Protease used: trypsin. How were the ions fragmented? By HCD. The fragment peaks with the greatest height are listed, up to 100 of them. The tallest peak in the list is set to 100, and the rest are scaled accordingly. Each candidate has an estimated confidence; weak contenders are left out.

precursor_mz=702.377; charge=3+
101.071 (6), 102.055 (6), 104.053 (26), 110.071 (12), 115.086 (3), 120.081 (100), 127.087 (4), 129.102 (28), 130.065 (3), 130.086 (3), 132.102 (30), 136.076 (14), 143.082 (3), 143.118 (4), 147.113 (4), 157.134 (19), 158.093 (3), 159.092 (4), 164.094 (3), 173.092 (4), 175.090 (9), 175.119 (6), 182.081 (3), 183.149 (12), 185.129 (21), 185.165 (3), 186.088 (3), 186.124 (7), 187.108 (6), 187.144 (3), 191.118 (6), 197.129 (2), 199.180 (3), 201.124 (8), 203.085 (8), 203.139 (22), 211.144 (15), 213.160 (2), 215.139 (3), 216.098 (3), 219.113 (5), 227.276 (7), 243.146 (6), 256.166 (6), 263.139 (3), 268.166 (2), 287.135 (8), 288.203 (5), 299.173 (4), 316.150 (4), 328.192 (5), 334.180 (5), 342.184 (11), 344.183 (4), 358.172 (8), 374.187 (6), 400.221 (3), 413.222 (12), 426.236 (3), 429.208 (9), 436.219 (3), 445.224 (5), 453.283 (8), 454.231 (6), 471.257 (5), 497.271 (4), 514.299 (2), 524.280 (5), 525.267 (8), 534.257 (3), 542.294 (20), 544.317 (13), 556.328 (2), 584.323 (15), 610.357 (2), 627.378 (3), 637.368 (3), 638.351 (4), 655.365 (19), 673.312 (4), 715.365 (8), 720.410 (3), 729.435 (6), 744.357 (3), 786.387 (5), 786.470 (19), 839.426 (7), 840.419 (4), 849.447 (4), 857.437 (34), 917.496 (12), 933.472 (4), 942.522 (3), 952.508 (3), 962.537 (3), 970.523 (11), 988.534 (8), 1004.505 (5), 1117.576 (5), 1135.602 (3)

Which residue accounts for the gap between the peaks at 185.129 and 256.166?
The gap is 71.037, which matches alanine (A), residue mass 71.037.

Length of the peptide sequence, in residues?
21 residues long.

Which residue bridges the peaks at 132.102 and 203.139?
A residue mass of 71.037, that of alanine (A), matches the observed gap of 71.037.

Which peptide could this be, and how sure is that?
  IAATNAISDIFAMGGKPIMAI, 99%

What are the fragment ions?
132.10  y1 +I
203.14  y2 +A
334.18  y3 +M
544.32  y5 +PI
729.44  y7 +GK
917.50  y9 +MG
988.53  y10 +A
1135.60  y11 +F
185.13  b2 +IA
256.17  b3 +A
471.26  b5 +TN
542.29  b6 +A
857.44  b9 +ISD
970.52  b10 +I
454.23  b5-NH3
524.28  b6-H2O
525.27  b6-NH3
637.37  b7-H2O
638.35  b7-NH3
839.43  b9-H2O
952.51  b10-H2O
157.13  a2
514.30  a6
942.52  a10
115.09  internal AA-CO
143.08  internal AA
158.09  internal NA-CO
173.09  internal AT
175.09  internal AM-CO
183.15  internal PI-CO
186.09  internal NA
186.12  internal GK
191.12  internal FA-CO
201.12  internal IS
203.09  internal AM
211.14  internal PI
216.10  internal TN
219.11  internal FA
243.15  internal GGK
287.14  internal ATN
299.17  internal NAI
316.15  internal ISD
342.18  internal PIM
358.17  internal AATN
374.19  internal MGGK
400.22  internal TNAI
413.22  internal PIMA
104.05  immonium M
120.08  immonium F

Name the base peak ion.
The annotation at m/z 120.081 is immonium F, which stands for the immonium ion of phenylalanine.

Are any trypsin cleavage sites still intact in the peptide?
No missed sites.

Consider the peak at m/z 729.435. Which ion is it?
The signal at m/z 729.435 corresponds to y7, namely the last 7 residues (GKPIMAI), charge 1+.

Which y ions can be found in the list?
y1, y2, y3, y5, y7, y9, y10 and y11.